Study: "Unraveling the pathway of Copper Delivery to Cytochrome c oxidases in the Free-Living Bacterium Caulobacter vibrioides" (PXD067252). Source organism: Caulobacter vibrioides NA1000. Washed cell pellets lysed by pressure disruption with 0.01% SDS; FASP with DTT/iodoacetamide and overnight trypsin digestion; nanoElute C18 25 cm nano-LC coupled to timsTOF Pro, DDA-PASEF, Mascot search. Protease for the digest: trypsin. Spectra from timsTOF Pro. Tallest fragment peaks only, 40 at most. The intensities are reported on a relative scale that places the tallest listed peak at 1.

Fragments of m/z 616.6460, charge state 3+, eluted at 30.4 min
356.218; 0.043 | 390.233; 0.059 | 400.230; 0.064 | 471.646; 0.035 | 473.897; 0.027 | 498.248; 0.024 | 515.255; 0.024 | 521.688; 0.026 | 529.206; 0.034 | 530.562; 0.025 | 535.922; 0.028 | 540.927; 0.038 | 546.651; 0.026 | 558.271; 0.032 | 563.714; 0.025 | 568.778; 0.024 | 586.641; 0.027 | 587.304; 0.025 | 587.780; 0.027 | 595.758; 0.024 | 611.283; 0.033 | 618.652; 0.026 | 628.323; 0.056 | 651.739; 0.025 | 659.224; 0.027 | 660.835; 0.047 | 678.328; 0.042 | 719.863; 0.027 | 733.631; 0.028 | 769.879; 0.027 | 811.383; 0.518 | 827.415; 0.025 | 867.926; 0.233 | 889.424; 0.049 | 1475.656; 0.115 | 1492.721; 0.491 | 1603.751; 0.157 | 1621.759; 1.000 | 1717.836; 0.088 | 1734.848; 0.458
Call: ILEGDFQRPWTDKDK (confidence 90%)
Elemental formula: C83H126N22O26
Calculated monoisotopic mass: 1846.9214 Da
Precursor error: -2.8 ppm
Bonds covered: 6 of 14
From protein: Low-affinity zinc transport protein (CCNA_00323, A0A0H3C3B1)
Residues: 325-339
Species: Caulobacter vibrioides
Cleavage: one end was not made by the enzyme
Residues the ladder does not order: G4-D5, Q7-D12, K13-K15
Assigned peaks: 390.23: y3, 587.30: y9^2, 660.84: y10^2, 1492.72: y12, 498.25: y12^3, 1621.76: y13, 811.38: y13^2, 1734.85: y14, 867.93: y14^2, 356.22: b3, 1603.75: y13-18